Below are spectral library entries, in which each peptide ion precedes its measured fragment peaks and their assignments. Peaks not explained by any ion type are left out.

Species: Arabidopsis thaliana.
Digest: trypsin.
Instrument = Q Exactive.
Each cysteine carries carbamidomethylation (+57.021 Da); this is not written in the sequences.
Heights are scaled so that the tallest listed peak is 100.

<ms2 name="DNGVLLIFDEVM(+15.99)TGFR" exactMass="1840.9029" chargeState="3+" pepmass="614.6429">
<m_z>1117.498 970.434 906.435 627.294 1053.506 480.262 726.365 662.365 386.170 482.228 855.406 791.412 499.259</m_z>
<i>100 98 91 82 70 65 42 36 31 31 29 26 19</i>
<label>"y9" "y8" "y8-CH4SO" "y5" "y9-CH4SO" "y4" "y6" "y6-CH4SO" "b4" "b5-NH3" "y7" "y7-CH4SO" "b5"</label>
</ms2>
How sure: 0.99

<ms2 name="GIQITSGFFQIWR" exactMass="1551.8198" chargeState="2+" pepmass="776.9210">
<m_z>1141.585 1254.669 1040.536 953.505 299.170 749.413 896.484 682.859 361.203 602.346 474.287 513.306</m_z>
<i>100 49 46 25 15 9 7 7 5 4 3 2</i>
<label>"y9" "y10" "y8" "y7" "b3" "y5" "y6" "y11-H2O(2+)" "y2" "y4" "y3" "b5"</label>
</ms2>
How sure: 0.99